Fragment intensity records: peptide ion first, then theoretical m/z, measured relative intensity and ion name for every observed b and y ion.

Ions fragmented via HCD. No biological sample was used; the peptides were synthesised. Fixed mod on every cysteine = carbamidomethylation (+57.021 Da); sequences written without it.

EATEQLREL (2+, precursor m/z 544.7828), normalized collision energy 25
132.102,45[y1] 201.087,35[b2] 261.145,12[y2] 302.135,9[b3]
417.246,91[y3] 431.177,10[b4] 444.743,47[y7++] 479.235,27[b8++]
530.330,90[y4] 658.388,100[y5] 787.431,45[y6] 828.421,16[b7]
888.479,66[y7] 957.464,7[b8]

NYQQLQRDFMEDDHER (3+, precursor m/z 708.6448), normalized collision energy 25
175.119,5[y1] 278.114,18[b2] 400.662,5[y6++] 406.172,11[b3]
441.220,11[y3] 466.182,5[y7++] 523.754,11[b8++] 534.231,5[b4]
539.717,5[y8++] 556.247,7[y4] 597.289,9[b9++] 647.315,7[b5]
671.274,20[y5] 675.281,20[y10++] 727.330,5[b11++] 739.310,25[y11++]
795.852,32[y12++] 800.317,27[y6] 859.881,59[y13++] 923.910,100[y14++]
931.357,16[y7] 975.408,2[b15++] 1005.442,7[y15++] 1046.501,7[b8]
1193.570,5[b9]

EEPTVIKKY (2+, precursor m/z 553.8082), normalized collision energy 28
182.081,5[y1] 259.092,16[b2] 310.176,7[y2] 424.766,100[y7++]
438.271,8[y3] 463.271,3[b8++] 489.287,2[y8++] 551.355,9[y4]
650.424,6[y5] 751.471,6[y6] 848.524,29[y7] 925.535,2[b8]

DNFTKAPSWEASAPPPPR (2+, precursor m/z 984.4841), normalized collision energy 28
230.077,12[b2] 369.224,3[y3] 377.146,16[b3] 466.277,7[y4]
478.193,28[b4] 563.330,36[y5] 606.288,12[b5] 634.367,5[y6]
646.325,2[y12++] 677.325,62[b6] 721.399,4[y7] 745.891,12[y14++]
774.378,2[b7] 792.436,9[y8] 796.415,10[y15++] 869.949,5[y16++]
921.479,8[y9] 926.971,17[y17++] 1047.489,2[b9] 1107.558,4[y10]
1176.532,3[b10] 1194.590,5[y11] 1291.643,100[y12] 1362.680,38[y13]
1405.638,8[b13] 1490.775,4[y14]

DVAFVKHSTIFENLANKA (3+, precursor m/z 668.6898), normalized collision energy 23
215.103,47[b2] 218.150,13[y2] 286.140,27[b3] 332.193,13[y3]
403.230,27[y4] 433.208,13[b4] 442.735,13[b8++] 453.738,13[y8++]
493.259,20[b9++] 516.314,7[y5] 532.277,13[b5] 549.801,40[b10++]
623.335,20[b11++] 630.357,47[y6] 660.372,13[b6] 672.849,7[y12++]
687.856,27[b12++] 736.896,13[y13++] 744.878,13[b13++] 759.400,27[y7]
786.431,33[y14++] 801.420,33[b14++] 836.938,20[b15++] 859.965,33[y15++]
884.462,7[b8] 893.960,33[b16++] 895.483,100[y16++] 906.468,47[y8]
1019.552,13[y9]

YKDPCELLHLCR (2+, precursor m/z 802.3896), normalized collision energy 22
407.193,67[b3] 599.297,67[y9++] 656.810,67[y10++] 1197.587,100[y9]

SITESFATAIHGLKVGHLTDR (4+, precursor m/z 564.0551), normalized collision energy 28
175.119,12[y1] 201.123,45[b2] 302.171,9[b3] 321.172,2[y5++]
349.683,1[y6++] 391.194,4[y3] 399.217,3[y7++] 411.567,6[y11+++]
431.214,2[b4] 449.261,3[y12+++] 463.264,1[y8++] 472.941,3[y13+++]
504.278,5[y4] 506.623,11[y14+++] 530.302,17[y15+++] 548.317,14[y10++]
579.325,27[y16+++] 608.336,85[y17+++] 616.847,33[y11++] 641.337,4[y5]
651.350,19[y18+++] 673.389,20[y12++] 685.032,88[y19+++] 698.358,10[y6]
708.907,23[y13++] 759.431,46[y14++] 794.950,64[y15++] 797.426,6[y7]
868.484,25[y16++] 912.000,100[y17++] 925.521,4[y8] 976.521,3[y18++]
1095.627,4[y10] 1232.686,2[y11]

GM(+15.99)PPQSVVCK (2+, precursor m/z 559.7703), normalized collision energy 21
205.064,15[b2] 457.742,100[y8++] 817.424,2[y7] 914.476,36[y8]

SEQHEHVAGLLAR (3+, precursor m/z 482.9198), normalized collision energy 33
175.119,13[y1] 217.082,13[b2] 246.156,6[y2] 345.140,2[b3]
359.240,13[y3] 374.654,37[b6++] 418.759,6[y8++] 424.188,10[b7++]
459.707,5[b8++] 472.324,8[y4] 482.199,4[b4] 488.218,6[b9++]
529.346,61[y5] 544.760,2[b10++] 551.809,14[y10++] 600.383,100[y6]
611.242,13[b5] 615.839,3[y11++] 680.360,2[y12++] 699.451,21[y7]
748.301,34[b6] 836.510,13[y8] 847.369,1[b7] 965.553,8[y9]
975.428,1[b9]

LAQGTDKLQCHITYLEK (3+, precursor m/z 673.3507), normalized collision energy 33
147.113,86[y1] 185.128,63[b2] 276.155,40[y2] 313.187,19[b3]
389.239,44[y3] 452.250,16[y7++] 478.264,6[b9++] 532.266,11[y8++]
552.303,36[y4] 626.809,26[b11++] 652.837,17[y10++] 653.350,79[y5]
683.351,11[b12++] 716.884,41[y11++] 733.875,7[b13++] 766.435,26[y6]
774.398,27[y12++] 815.406,14[b14++] 824.922,19[y13++] 853.433,100[y14++]
917.462,21[y15++] 936.470,17[b16++] 952.980,37[y16++] 955.521,9[b9]
1063.524,29[y8] 1191.583,30[y9] 1252.610,7[b11] 1304.667,23[y10]

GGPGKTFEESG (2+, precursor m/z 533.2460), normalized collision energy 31
163.071,100[y2] 269.124,8[b4] 292.114,7[y3] 397.219,12[b5]
452.214,9[b9++] 476.225,73[y9++] 498.267,10[b6] 645.336,17[b7]
774.378,46[b8] 854.389,12[y8] 903.421,80[b9]